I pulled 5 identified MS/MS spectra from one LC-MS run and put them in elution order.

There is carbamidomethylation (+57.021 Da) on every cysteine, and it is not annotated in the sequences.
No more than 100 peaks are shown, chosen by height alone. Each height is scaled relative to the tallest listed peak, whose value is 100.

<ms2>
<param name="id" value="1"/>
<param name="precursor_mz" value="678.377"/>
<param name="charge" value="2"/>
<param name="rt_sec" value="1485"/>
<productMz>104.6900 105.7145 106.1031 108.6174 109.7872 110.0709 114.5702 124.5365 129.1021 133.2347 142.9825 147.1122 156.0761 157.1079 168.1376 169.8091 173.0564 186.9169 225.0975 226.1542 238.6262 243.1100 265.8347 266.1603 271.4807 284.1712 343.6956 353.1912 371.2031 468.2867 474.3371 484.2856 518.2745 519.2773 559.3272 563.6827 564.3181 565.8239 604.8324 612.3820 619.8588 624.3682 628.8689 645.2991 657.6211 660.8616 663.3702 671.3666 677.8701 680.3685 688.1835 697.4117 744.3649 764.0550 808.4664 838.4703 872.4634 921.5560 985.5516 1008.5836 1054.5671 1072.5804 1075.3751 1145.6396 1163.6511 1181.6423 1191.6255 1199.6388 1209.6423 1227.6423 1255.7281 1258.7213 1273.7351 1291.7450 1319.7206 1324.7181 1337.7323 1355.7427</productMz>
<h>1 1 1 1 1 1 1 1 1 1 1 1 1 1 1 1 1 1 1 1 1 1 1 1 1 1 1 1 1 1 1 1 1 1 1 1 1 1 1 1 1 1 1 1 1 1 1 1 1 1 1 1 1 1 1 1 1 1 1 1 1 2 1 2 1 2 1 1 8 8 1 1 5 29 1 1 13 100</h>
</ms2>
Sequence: RTLM[Oxidation]PEKLSHK, 90%
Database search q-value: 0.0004
Species: Homo sapiens
Fragment assignments: 1355.74 prec, 1209.64 b10, 1145.64 b10-CH4SO, 1181.64 y10-H2O, 1072.58 b9, 985.55 b8, 1191.63 b10-H2O, 129.10 y1-H2O, 284.17 y2, 371.20 y3, 1008.58 b9-CH4SO, 484.29 y4, 518.27 b4, 266.16 y2-H2O, 872.46 b7, 147.11 y1, 838.47 y7, 808.47 b7-CH4SO, 921.56 b8-CH4SO, 1054.57 b9-H2O, 612.38 y5, 1199.64 y10, 353.19 y3-H2O, 744.36 b6, 680.37 b6-CH4SO, 110.07 imm H, 519.28 b4 M+1

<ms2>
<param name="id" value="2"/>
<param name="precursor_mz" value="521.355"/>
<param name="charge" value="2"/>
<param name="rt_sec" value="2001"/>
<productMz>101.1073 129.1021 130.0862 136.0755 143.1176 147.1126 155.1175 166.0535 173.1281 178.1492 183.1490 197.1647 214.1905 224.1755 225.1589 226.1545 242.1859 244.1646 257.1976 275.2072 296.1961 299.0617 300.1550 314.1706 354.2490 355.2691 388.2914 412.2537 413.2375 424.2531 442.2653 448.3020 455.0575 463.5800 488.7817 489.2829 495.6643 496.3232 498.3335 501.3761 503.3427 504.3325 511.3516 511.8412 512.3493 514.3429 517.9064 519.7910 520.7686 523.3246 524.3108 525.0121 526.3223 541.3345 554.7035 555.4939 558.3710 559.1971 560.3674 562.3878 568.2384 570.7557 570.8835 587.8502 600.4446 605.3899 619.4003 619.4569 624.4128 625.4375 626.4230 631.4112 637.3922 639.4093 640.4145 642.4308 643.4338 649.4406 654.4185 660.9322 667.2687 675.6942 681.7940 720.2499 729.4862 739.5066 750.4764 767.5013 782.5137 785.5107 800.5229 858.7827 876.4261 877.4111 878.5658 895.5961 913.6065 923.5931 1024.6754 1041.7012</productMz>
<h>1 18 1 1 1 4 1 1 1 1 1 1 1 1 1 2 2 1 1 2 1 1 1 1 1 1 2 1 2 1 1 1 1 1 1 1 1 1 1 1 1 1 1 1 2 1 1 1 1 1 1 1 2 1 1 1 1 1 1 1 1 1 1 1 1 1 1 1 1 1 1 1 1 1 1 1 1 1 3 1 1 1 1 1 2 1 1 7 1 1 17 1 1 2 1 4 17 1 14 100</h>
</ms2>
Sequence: KLAEVILKK, 99%
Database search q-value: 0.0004
Species: Homo sapiens
Fragment assignments: 1041.70 prec, 129.10 y1-H2O, 800.52 y7, 913.61 y8, 767.50 b7, 895.60 b8, 147.11 y1, 654.42 b6, 512.35 prec-H2O++, 242.19 b2, 729.49 y6, 275.21 y2, 413.24 internal LAEV, 388.29 y3, 600.44 y5, 130.09 y1-NH3, 501.38 y4, 541.33 b5, 739.51 a7, 257.20 y2-H2O, 626.42 a6, 224.18 b2-H2O, 101.11 a1, 225.16 b2-NH3, 637.39 b6-NH3, 782.51 y7-H2O, 300.16 internal AEV, 878.57 b8-NH3, 442.27 b4, 750.48 b7-NH3, 314.17 internal LAE, 214.19 a2, 524.31 b5-NH3, 523.32 b5-H2O, 296.20 b3-NH3, 424.25 b4-H2O, 355.27 internal ILK, 448.30 b8++

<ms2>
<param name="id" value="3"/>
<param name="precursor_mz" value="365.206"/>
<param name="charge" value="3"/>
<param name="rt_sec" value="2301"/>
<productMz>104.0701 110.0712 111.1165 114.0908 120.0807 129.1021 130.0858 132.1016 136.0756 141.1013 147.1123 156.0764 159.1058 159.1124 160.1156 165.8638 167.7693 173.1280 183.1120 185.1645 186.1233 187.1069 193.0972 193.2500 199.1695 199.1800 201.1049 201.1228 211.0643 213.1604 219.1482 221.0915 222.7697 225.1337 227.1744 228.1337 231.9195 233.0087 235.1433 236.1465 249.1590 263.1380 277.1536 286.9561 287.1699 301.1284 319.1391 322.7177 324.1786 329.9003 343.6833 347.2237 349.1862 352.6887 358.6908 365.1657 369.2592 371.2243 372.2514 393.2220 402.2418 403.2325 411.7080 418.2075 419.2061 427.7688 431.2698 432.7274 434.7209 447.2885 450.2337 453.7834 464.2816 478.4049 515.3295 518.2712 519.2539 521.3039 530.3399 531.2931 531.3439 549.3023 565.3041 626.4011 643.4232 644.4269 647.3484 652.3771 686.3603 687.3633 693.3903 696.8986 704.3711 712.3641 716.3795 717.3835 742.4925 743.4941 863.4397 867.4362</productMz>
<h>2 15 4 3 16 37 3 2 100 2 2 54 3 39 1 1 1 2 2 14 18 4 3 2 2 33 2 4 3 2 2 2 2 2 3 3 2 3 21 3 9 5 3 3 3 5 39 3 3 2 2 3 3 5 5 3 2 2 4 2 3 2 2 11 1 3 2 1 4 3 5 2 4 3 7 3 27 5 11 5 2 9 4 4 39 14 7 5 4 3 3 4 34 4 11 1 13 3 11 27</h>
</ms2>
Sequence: LIYGKTVYH, 99%
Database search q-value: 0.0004
Species: Homo sapiens
Fragment assignments: 136.08 imm Y, 156.08 y1, 319.14 y2, 704.37 y6, 199.18 a2, 867.44 y7, 519.25 y4, 235.14 internal VY-CO, 186.12 internal GK, 110.07 imm H, 418.21 y3, 249.16 internal IY-CO, 647.35 y5, 301.13 y2-H2O, 263.14 internal VY, 450.23 internal YGKT, 352.69 y6++, 686.36 y6-H2O, 201.12 internal TV, 349.19 internal YGK, 227.17 b2, 687.36 y6-H2O M+1, 236.15 internal VY-CO M+1, 277.15 internal IY, 193.10 internal YG-CO, 287.17 internal GKT, 324.18 y5++, 343.68 y6-H2O++, 221.09 internal YG, 183.11 internal TV-H2O, 173.13 internal TV-CO

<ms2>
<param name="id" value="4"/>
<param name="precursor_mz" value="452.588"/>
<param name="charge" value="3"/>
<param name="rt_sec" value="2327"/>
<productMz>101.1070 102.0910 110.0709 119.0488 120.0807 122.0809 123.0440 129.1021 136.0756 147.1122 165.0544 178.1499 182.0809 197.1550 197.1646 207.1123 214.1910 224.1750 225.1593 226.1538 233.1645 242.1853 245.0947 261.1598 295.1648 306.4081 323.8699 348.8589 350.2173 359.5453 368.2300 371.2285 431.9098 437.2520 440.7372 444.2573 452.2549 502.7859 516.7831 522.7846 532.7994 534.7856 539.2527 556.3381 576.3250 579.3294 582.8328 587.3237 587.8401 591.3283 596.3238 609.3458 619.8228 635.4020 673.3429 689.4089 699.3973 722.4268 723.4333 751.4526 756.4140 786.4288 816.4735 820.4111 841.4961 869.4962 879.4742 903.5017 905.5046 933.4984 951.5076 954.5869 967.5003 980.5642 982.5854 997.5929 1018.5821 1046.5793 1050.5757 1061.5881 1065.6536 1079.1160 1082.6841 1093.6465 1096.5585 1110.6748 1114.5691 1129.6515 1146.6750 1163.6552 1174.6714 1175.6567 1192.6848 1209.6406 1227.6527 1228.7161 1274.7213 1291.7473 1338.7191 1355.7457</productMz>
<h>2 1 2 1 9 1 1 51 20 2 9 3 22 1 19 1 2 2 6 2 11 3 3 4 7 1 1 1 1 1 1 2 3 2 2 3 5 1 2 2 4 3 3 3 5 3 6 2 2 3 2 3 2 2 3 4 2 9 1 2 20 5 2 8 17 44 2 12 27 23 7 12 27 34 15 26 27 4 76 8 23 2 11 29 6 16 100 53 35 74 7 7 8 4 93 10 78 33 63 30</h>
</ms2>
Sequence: KIFSGRKPM[Oxidation]LY, 99%
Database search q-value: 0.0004
Species: Homo sapiens
Fragment assignments: 1114.57 y9, 1227.65 y10, 1050.58 y9-CH4SO, 1163.66 y10-CH4SO, 1146.68 a10, 1355.75 prec, 967.50 y8, 997.59 b9-CH4SO, 182.08 y1, 136.08 imm Y, 1110.67 b10-CH4SO, 903.50 y8-CH4SO, 120.08 imm F, 1061.59 b9, 295.16 y2, 1174.67 b10, 225.16 b2-NH3, 1096.56 y9-H2O, 1209.64 y10-H2O, 689.41 b6, 579.33 b10-NH3++, 242.19 b2, 539.25 y4, 214.19 a2, 101.11 a1, 522.78 b9-NH3++, 816.47 y7-CH4SO, 587.84 b10++, 224.18 b2-H2O, 440.74 y7++

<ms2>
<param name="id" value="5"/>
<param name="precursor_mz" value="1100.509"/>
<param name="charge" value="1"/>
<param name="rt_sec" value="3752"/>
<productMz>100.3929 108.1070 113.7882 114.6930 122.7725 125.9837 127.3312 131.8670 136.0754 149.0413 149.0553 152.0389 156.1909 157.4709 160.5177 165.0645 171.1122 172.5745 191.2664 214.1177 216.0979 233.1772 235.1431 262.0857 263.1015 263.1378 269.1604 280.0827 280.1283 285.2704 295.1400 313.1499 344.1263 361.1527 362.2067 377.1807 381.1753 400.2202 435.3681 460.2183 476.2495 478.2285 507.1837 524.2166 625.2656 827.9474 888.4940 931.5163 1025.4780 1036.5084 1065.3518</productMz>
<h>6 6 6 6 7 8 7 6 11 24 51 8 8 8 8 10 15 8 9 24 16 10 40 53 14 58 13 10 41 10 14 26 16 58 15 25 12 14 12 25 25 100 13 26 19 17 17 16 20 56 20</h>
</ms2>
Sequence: VYVNM[Oxidation]PTNF, 99%
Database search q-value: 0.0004
Species: Homo sapiens
Fragment assignments: 478.23 y4, 263.14 b2, 361.15 internal VNM[Oxidation], 1036.51 prec-CH4SO, 280.13 y2, 235.14 a2, 524.22 internal YVNM[Oxidation], 313.15 internal PTN, 476.25 b4, 377.18 internal YVN, 460.22 y4-H2O, 625.27 y5, 362.21 b3, 295.14 internal PTN-H2O, 381.18 y3, 136.08 imm Y

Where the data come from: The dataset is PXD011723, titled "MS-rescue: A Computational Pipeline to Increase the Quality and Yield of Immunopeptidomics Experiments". Taxon: Homo sapiens. Immunopeptidomics of the Jurkat T-cell leukemia line, in which HLA class I peptides were isolated after cell lysis with different detergents at concentrations above or below their critical micelle concentration. The data serve to test a computational pipeline that refines peptide-spectrum assignment using the HLA allele binding specificities of the cell line. The peptides under study were measured in the absence of a protease digestion step. Mass spectrometer: Orbitrap Fusion Lumos.